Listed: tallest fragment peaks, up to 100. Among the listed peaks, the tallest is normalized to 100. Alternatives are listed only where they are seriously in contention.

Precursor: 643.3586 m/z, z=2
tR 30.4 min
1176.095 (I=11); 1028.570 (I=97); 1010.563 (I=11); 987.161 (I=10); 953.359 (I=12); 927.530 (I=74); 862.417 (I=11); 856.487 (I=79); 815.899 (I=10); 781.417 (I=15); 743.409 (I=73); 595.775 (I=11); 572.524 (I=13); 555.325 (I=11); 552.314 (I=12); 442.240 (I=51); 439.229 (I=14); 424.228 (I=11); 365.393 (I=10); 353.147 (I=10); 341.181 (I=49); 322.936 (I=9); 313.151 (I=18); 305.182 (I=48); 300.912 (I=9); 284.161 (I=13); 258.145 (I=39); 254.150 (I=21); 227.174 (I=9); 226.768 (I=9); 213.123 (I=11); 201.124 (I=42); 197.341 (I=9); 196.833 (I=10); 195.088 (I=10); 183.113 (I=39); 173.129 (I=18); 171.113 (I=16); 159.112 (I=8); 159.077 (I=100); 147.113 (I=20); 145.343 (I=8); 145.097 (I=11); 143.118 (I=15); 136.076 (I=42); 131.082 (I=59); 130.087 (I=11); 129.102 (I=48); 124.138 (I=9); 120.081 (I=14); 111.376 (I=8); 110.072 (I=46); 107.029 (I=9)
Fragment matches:
* 147.113 = y1 +K
* 305.182 = y3 +GT
* 442.240 = y4 +H
* 555.325 = y5 +L
* 743.409 = y7 +TS
* 856.487 = y8 +L
* 927.530 = y9 +A
* 1028.570 = y10 +T
* 159.077 = b2 +SA
* 258.145 = b3 +V
* 129.102 = y1-H2O
* 130.087 = y1-NH3
* 424.228 = y4-H2O
* 1010.563 = y10-H2O
* 341.181 = b4-H2O
* 131.082 = a2
* 143.118 = int(AV-CO)
* 171.113 = int(AV)
* 173.129 = int(VT-CO)
* 183.113 = int(VT-H2O)
* 195.088 = int(HG)
* 201.124 = int(VT)
* 439.229 = int(TSLH)
* 110.072 = immonium H
Match: SAVTALTSLHGTK
ID confidence: 0.99
Competing matches: n/a
Mods: none; Chemical formula: C55H96N16O19; Monoisotopic mass: 1284.7038 Da; Matched intensity: 73%; Source protein: Carboxypeptidase A1 (Cpa1, Q7TPZ8); Location: 335-347; Taxon: Mus musculus; Residues the ladder does not order: S1-A2, T7-S8, G11-T12

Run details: Sample organism: Mus musculus. Conditions of this sample: treatment: germ-free. Proteolysis was carried out with trypsin. The experiment used HCD for fragmentation.